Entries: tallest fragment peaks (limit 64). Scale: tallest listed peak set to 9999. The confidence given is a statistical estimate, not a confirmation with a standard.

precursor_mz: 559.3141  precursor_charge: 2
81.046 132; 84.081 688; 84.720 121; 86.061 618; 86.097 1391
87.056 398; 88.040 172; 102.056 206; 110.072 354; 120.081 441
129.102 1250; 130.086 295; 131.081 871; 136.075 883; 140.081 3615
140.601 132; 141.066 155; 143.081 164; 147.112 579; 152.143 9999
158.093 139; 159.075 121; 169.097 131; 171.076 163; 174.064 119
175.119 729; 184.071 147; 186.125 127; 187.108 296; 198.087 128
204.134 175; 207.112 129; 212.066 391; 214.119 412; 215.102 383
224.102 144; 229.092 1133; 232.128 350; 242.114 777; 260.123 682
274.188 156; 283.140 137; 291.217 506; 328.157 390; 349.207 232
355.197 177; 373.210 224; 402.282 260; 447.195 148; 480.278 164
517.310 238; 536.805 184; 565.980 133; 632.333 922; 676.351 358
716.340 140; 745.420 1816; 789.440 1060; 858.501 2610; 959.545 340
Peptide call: (cam)-TTLIDDKVR
Certainty: 85%
Modifications: carbamidomethylation on the N-terminus; Precursor error: -0.2 ppm; Intensity explained: 33%; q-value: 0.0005; Observed mass: 1116.614 Da; Residues whose order the peaks leave open: none
Labelled peaks:
y1: 175.119
y2: 274.188
y3: 402.282
y4: 517.310
y5: 632.333
y6: 745.420
y7: 858.501
y8: 959.545
y8^2+: 480.278
b1: 159.075
b2: 260.123
b3: 373.210
b6: 716.340
y1-17: 158.093
b2-18: 242.114
b3-18: 355.197
a1: 131.081
a2: 232.128
immonium K-17: 84.081
immonium L/I: 86.097
immonium D: 88.040

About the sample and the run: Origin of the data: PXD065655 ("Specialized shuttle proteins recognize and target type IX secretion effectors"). Species: Flavobacterium johnsoniae. Sample conditions: strain: CJ1827 (streptomycin-resistant derivative of ATCC 17061); material: cell lysate; medium: Casitone Yeast Extract (CYE); extract: anti-GFP co-immunoprecipitation after DSSO cross-linking. The proteins had been digested by trypsin. The peptides were measured on Q Exactive Plus. Fragment m/z values are singly charged equivalents where a charge could be assigned, and as recorded otherwise.